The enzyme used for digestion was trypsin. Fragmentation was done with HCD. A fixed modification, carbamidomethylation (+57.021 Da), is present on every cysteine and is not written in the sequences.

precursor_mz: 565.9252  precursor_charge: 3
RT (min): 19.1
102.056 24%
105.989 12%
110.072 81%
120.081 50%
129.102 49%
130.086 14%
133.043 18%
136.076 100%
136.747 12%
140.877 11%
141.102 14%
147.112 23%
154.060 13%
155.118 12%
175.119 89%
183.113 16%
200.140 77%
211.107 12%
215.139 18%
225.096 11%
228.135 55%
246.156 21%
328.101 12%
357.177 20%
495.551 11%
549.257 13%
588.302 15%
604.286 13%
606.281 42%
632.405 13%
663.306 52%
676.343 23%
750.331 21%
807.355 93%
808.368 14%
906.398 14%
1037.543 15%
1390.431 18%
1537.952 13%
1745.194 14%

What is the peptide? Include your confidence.
NLEVSSCVGSGGSSEAR
Reliability: 99%
Could also be: none close

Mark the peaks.
102.056: imm(E), 133.043: imm(C(cam)), 175.119: y1, 200.140: a2, 211.107: b2-NH3, 228.135: b2, 246.156: y2, 357.177: b3, 549.257: y5, 606.281: y6, 663.306: y7, 750.331: y8, 807.355: y9

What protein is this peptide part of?
182 kDa tankyrase-1-binding protein (TNKS1BP1, Q9C0C2), residues 1169 to 1185.